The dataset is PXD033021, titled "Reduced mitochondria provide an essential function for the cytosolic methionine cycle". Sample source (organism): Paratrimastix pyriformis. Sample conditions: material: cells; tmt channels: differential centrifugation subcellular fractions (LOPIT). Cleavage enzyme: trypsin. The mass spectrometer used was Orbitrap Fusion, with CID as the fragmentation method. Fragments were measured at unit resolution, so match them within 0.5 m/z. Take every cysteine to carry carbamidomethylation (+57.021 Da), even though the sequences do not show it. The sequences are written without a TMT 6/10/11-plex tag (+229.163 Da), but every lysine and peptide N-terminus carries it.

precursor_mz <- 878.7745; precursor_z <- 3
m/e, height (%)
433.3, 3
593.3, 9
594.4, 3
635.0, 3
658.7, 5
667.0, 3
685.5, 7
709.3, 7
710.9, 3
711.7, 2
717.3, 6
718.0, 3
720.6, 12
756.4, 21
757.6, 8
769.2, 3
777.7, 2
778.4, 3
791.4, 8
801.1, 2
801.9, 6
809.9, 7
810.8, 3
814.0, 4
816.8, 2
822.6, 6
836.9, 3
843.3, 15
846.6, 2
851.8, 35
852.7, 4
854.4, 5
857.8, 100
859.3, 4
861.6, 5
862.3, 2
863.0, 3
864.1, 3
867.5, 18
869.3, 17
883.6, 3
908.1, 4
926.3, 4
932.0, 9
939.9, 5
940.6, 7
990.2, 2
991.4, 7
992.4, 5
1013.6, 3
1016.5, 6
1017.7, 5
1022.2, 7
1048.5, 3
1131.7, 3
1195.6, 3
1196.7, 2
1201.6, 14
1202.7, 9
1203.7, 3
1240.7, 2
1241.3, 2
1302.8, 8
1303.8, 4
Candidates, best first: {"ETFLAAEGM(ox)HTGQFIYCGK": "99%"}
Mods: oxidation on M9
Formula: C112[13C]8H182N26[15N]2O34S2
Calculated mass: 2633.3024 Da
Precursor error: -0.3 ppm
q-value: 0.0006
Taxon: Paratrimastix pyriformis
Precursor neutral mass: 2633.302 Da
Peaks accounted for: 756.4 is y4 | 869.3 is y5 | 1201.6 is y8 | 720.6 is y10^2+ | 593.3 is y3 | 1202.7 is y8 iso1 | 791.4 is b5 | 1302.8 is y9 | 809.9 is b13^2+ | 991.4 is b7 | 1016.5 is y6 | 717.3 is b11^2+ | 992.4 is b7 iso1 | 939.9 is b15^2+ | 1303.8 is y9 iso1 | 433.3 is y2 | 1195.6 is b9 | 1048.5 is b8 | 594.4 is y3 iso1 | 1196.7 is b9 iso1